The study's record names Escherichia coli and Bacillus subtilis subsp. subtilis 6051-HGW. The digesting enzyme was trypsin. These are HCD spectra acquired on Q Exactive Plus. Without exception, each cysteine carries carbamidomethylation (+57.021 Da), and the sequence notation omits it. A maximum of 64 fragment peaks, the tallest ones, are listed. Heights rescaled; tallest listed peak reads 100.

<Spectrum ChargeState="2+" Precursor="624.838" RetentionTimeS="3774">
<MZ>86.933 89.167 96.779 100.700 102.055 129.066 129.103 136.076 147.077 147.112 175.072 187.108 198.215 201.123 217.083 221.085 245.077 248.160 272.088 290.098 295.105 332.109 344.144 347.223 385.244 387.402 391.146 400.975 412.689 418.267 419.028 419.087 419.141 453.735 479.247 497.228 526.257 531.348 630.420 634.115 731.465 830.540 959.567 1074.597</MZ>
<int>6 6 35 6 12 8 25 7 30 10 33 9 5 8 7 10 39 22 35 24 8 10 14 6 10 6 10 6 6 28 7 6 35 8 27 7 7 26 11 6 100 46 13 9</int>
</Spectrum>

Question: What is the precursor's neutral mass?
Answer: It comes to 1247.661 Da, via (m/z − 1.00728) × 2.

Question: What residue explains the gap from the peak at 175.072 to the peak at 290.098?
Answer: The separation is 115.026, consistent with aspartate (D) at residue mass 115.027.

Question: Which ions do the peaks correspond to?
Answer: 102.055 [imm. E]; 129.103 [y1-H2O]; 147.077 [a2]; 147.112 [y1]; 175.072 [b2]; 201.123 [internal-VT]; 217.083 [internal-DE-CO]; 245.077 [internal-DE]; 248.160 [y2]; 272.088 [b3-H2O]; 290.098 [b3]; 332.109 [internal-SDE]; 344.144 [internal-DEV]; 347.223 [y3]; 385.244 [internal-TVIA]; 391.146 [a4]; 418.267 [y4]; 419.141 [b4]; 531.348 [y5]; 630.420 [y6]; 731.465 [y7]; 830.540 [y8]; 959.567 [y9]; 1074.597 [y10]

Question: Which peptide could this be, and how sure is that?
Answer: SSDEVTVIAVTK
Match confidence: very strong, 99%

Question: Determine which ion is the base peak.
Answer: At m/z 731.465: y7, corresponding to the last 7 residues (TVIAVTK), charge 1+.

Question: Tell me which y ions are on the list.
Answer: y1, y2, y3, y4, y5, y6, y7, y8, y9 and y10.